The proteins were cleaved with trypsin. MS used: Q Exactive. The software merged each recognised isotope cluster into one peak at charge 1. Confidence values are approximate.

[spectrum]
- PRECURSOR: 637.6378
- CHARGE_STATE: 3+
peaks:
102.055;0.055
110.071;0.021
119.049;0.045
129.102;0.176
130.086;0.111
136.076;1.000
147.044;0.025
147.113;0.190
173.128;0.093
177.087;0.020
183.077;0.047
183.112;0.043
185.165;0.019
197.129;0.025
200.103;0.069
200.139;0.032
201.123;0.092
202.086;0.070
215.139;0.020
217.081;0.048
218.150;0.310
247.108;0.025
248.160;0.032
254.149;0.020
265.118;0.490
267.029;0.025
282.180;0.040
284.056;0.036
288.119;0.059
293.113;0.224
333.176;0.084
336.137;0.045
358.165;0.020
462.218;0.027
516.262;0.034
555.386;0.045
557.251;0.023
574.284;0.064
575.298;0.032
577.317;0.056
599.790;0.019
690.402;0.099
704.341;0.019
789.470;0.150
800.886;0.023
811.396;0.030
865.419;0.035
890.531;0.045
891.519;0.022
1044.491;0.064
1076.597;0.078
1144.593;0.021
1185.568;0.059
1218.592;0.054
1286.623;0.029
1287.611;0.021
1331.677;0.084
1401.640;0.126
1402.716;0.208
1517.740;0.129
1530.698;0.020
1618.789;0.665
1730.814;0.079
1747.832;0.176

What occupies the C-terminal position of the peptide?
That is lysine (K).

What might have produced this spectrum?
* YETDAIQRTEELEDAK [0.99]

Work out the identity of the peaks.
102.055  immonium E
129.102  y1-H2O
130.086  y1-NH3
136.076  immonium Y
147.113  y1
200.139  y2-H2O
201.123  y2-NH3
217.081  internal TD
218.150  y2
265.118  a2
288.119  internal TDA
293.113  b2
333.176  y3
462.218  y4
575.298  y5
704.341  y6
800.886  y14-H2O++
865.419  y15-H2O++
1218.592  y10
1331.677  y11
1402.716  y12
1517.740  y13
1618.789  y14
1730.814  y15-NH3
1747.832  y15